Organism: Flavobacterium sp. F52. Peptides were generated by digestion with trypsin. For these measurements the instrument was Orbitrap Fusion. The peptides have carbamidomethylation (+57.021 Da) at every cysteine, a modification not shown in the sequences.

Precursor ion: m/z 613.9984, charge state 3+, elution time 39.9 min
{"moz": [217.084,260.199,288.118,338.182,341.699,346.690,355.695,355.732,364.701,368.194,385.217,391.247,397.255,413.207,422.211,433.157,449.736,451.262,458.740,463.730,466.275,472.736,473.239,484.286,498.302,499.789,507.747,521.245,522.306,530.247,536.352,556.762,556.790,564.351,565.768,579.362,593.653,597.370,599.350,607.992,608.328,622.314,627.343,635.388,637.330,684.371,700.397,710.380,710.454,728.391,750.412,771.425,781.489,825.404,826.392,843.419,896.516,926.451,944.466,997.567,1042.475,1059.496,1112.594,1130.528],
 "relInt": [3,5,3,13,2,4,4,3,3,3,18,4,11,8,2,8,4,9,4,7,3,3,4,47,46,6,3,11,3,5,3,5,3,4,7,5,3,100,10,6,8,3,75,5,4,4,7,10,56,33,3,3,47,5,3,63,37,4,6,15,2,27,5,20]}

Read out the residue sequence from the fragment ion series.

The precursor has m/z 613.9984 and charge 3+, which gives a neutral mass of 1838.973 Da.

The y ladder begins at 19.018 (water plus a proton) and is read from the C-terminus:
y2 260.199: +241.181 = a gap (could be K + L/I, in either order)
y3 397.255: +137.056 = H
y4 484.286: +87.031 = S
y5 597.370: +113.084 = L/I
y6 710.454: +113.084 = L/I
y7 781.489: +71.035 = A
y8 896.516: +115.027 = D
y9 997.567: +101.051 = T
y10 1112.594: +115.027 = D
Final y -> MH+: 727.39 = a gap, left open

The b series goes from the N-terminus, and its starting value is a proton (1.007):
b(n) 385.217: +384.210 = a gap, left open
b(n) 498.302: +113.085 = L/I
b(n) 627.343: +129.041 = E
b(n) 728.391: +101.048 = T
b(n) 843.419: +115.028 = D
b(n) 944.466: +101.047 = T
b(n) 1059.496: +115.030 = D
b(n) 1130.528: +71.032 = A

These steps get as far as <384.210>LETDTDALLSH<241.181>, leaving the gaps open. Read L as L or I.

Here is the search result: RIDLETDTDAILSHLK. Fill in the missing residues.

The gap of 384.210 is RID, calculated 384.212.
The gap of 241.181 is LK, calculated 241.179.
Peptide mass: 1838.974 Da (calculated).

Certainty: 99%
Assignments: y2 at 260.199, int TDA at 288.118, int LSH at 338.182, b6-H2O++ at 355.695, y6++ at 355.732, b6++ at 364.701, b3-NH3 at 368.194, b3 at 385.217, y7++ at 391.247, y3 at 397.255, b7-H2O++ at 413.207, b7++ at 422.211, int TDTD at 433.157, int ILSH at 451.262, b8-H2O++ at 463.730, y4-H2O at 466.275, b8++ at 472.736, y4 at 484.286, b4 at 498.302, b9-H2O++ at 521.245, b9++ at 530.247, b10-H2O++ at 556.762, b10++ at 565.768, y5-H2O at 579.362, y5 at 597.370, a5 at 599.350, p-H2O+++ at 607.992, p-NH3+++ at 608.328, b11++ at 622.314, b5 at 627.343, a6 at 700.397, b6-H2O at 710.380, y6 at 710.454, b6 at 728.391, y7 at 781.489, b7-H2O at 825.404, b7-NH3 at 826.392, b7 at 843.419, y8 at 896.516, b8-H2O at 926.451, b8 at 944.466, y9 at 997.567, b9-NH3 at 1042.475, b9 at 1059.496, y10 at 1112.594, b10 at 1130.528